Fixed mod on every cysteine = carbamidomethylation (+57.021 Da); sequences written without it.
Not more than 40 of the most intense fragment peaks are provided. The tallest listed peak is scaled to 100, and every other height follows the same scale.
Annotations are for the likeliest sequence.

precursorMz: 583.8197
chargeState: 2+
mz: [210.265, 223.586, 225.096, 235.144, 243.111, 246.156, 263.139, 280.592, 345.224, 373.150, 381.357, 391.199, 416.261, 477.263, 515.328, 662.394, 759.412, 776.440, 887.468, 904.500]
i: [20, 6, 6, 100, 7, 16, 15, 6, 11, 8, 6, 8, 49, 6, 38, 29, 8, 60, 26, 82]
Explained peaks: 246.156: y2 +AR, 345.224: y3 +V, 416.261: y4 +A, 515.328: y5 +V, 662.394: y6 +F, 776.440: y7 +N, 904.500: y8 +Q, 263.139: b2 +YV, 391.199: b3 +Q, 759.412: y7-NH3, 887.468: y8-NH3, 235.144: a2, 243.111: internal-QN
Proposed sequence: YVQNFVAVAR (firm)
Formula: C54H83N15O14 | Calculated monoisotopic mass: 1165.6244 Da | Intensity explained: 89% | Backbone bonds with an ion: 7 of 9 | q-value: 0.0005

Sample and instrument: Species in the dataset: Synechococcus sp. and Picosynechococcus sp. PCC 7002. Recorded for this sample: strain: PCC 7002; material: cells; medium: A+ medium, 37 °C, continuous light; treatment: biotin-phenol 2.5 mM 30 min then H2O2 10 mM 1 min (APEX2 labelling); extract: streptavidin enrichment of biotinylated proteins, on-bead trypsin digest. Cleavage enzyme: trypsin. What were the spectra measured on? Q Exactive HF-X. These are deconvoluted peaks, so an ion of higher charge, the precursor included, can appear at its 1+ m/z.